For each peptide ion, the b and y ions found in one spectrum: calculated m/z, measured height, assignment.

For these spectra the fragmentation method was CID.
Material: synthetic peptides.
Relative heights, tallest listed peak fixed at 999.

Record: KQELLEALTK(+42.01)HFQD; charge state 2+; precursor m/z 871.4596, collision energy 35
[
257.161 30 b2;
262.103 10 y2;
386.203 40 b3;
406.729 20 b7++;
409.172 70 y3;
465.738 10 y7++;
499.287 60 b4;
501.256 130 y8++;
546.231 280 y4;
565.777 60 y9++;
598.848 120 b10++;
612.372 120 b5;
622.320 50 y10++;
667.377 210 b11++;
678.862 30 y11++;
716.336 200 y5;
740.912 629 b12++;
741.414 579 b6;
743.383 30 y12++;
804.941 999 b13++;
807.412 120 y13++;
812.451 200 b7;
817.384 380 y6;
925.535 260 b8;
930.468 180 y7;
1001.505 290 y8;
1026.583 130 b9;
1130.548 180 y9;
1196.688 200 b10;
1243.632 150 y10;
1333.747 200 b11;
1356.716 60 y11;
1480.816 80 b12;
1485.758 70 y12;
1613.817 30 y13
]

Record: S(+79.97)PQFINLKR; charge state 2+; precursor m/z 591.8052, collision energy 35
[
175.119 10 y1;
303.214 20 y2;
393.117 20 b3;
416.298 20 y3;
459.780 390 y7++;
508.306 999 y8++;
530.341 60 y4;
540.185 20 b4;
643.425 60 y5;
790.493 230 y6
]

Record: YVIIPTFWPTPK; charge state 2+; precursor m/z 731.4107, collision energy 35
[
244.166 40 y2;
263.139 150 b2;
376.223 300 b3;
442.266 80 y4;
487.261 80 y8++;
489.307 240 b4;
543.803 20 y9++;
586.360 30 b5;
600.345 70 y10++;
628.345 50 y5;
649.879 10 y11++;
687.408 110 b6;
775.414 10 y6;
834.476 40 b7;
876.461 30 y7;
973.514 999 y8;
1020.555 90 b8;
1086.598 120 y9;
1199.682 150 y10;
1218.656 50 b10
]

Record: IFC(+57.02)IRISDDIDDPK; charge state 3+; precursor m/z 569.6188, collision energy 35
[
244.166 170 y2;
261.160 80 b2;
345.691 20 b5++;
359.193 10 y3;
421.190 60 b3;
445.749 10 b7++;
452.698 10 y8++;
474.219 20 y4;
503.263 20 b8++;
534.274 30 b4;
560.776 100 b9++;
587.304 40 y5;
617.318 40 b10++;
643.833 150 y11++;
674.832 20 b11++;
690.376 20 b5;
702.330 20 y6;
723.848 999 y12++;
732.345 569 b12++;
797.383 270 y13++;
803.460 20 b6;
817.357 20 y7;
890.492 20 b7;
904.389 10 y8
]

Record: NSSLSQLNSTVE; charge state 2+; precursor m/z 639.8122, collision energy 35
[
202.082 25 b2;
247.129 125 y2;
348.177 75 y3;
402.198 175 b4;
435.209 350 y4;
489.230 150 b5;
549.251 599 y5;
617.289 999 b6;
662.336 450 y6;
730.373 450 b7;
790.394 500 y7;
844.416 475 b8;
877.426 500 y8;
931.448 150 b9;
990.510 50 y9;
1032.496 300 b10;
1131.564 749 b11
]

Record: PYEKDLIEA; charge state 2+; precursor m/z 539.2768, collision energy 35
[
219.098 90 y2;
261.123 140 b2;
332.182 50 y3;
390.166 70 b3;
430.232 80 b7++;
445.266 30 y4;
490.750 20 y8++;
494.753 999 b8++;
518.261 60 b4;
633.288 60 b5;
688.388 80 y6;
746.372 130 b6;
817.430 380 y7;
859.456 769 b7;
980.494 110 y8;
988.499 30 b8
]

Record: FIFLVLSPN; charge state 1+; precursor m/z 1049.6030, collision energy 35
[
317.146 10 y3;
408.228 50 b3;
430.230 30 y4;
521.312 90 b4;
529.298 90 y5;
620.381 370 b5;
642.382 50 y6;
733.465 330 b6;
789.451 180 y7;
820.497 999 b7;
902.535 120 y8;
917.549 659 b8
]

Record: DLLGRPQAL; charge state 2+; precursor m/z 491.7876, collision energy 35
[
203.139 50 y2;
229.118 509 b2;
342.202 290 b3;
377.732 480 y7++;
390.722 20 b7++;
399.224 40 b4;
426.240 440 b8++;
428.250 320 y4;
434.274 30 y8++;
555.325 320 b5;
584.352 60 y5;
641.373 999 y6;
754.457 699 y7;
780.436 90 b7;
851.473 70 b8
]

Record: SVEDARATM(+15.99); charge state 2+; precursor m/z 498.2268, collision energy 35
[
166.053 133 y1;
187.108 433 b2;
267.101 133 y2;
316.150 100 b3;
338.138 166 y3;
405.177 466 y7++;
415.704 133 b8++;
431.177 500 b4;
454.711 300 y8++;
565.276 233 y5;
658.315 200 b6;
680.303 366 y6;
729.353 100 b7;
809.346 999 y7;
830.400 266 b8
]

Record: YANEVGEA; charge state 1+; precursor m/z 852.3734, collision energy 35
[
349.151 96 b3;
375.187 38 y4;
478.193 384 b4;
504.230 77 y5;
577.262 999 b5;
618.273 173 y6;
634.283 135 b6;
763.326 922 b7
]